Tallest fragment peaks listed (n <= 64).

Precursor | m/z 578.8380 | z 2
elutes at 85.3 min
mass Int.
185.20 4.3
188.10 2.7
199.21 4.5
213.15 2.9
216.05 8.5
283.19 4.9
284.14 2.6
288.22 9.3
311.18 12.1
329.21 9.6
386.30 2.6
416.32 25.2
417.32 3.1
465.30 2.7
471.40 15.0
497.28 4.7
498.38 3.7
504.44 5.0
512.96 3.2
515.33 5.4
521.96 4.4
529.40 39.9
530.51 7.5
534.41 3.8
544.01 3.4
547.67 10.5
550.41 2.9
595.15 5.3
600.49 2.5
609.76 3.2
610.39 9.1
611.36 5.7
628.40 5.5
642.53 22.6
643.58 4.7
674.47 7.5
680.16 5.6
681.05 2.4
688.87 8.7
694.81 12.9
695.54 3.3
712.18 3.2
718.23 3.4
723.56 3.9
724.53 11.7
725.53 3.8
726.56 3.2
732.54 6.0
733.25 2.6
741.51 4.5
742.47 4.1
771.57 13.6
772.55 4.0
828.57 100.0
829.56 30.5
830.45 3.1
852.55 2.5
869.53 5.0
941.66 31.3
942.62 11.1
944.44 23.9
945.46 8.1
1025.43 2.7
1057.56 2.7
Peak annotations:
m/z 188.10: a2
m/z 199.21: b2-NH3
m/z 216.05: b2
m/z 288.22: y2
m/z 311.18: b3-H2O
m/z 329.21: b3
m/z 386.30: b4
m/z 416.32: y3
m/z 417.32: y3 iso1
m/z 471.40: y8++
m/z 497.28: b5-H2O
m/z 515.33: b5
m/z 521.96: y9++
m/z 529.40: y4
m/z 530.51: y4 iso1
m/z 610.39: b6-H2O
m/z 628.40: b6
m/z 642.53: y5
m/z 643.58: y5 iso1
m/z 724.53: b7-NH3
m/z 725.53: b7-NH3 iso1
m/z 741.51: b7
m/z 771.57: y6
m/z 772.55: y6 iso1
m/z 828.57: y7
m/z 829.56: y7 iso1
m/z 852.55: b8-NH3
m/z 869.53: b8
m/z 941.66: y8
m/z 942.62: y8 iso1
Putative peptide: NTIGEILQLR (0.99)
Modified residues: none | Calculated mass: 1155.6612 Da | Backbone bonds with an ion: 8 of 9 | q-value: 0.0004 | Taxon: Mesomycoplasma hyopneumoniae | Order taken from the database: L9-R10

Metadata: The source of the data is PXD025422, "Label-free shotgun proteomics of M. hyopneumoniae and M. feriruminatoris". Organisms in this study: Mesomycoplasma hyopneumoniae 232 and Mycoplasma feriruminatoris. Conditions of this sample: strain: 232; material: cells; medium: Hayflick medium without glucose with 0.5% sodium pyruvate; time: 48 h growth. Proteolysis was carried out with trypsin. MS2 spectra: CID, acquired on LTQ Orbitrap Velos. Fragment m/z values are accurate only to about 0.5.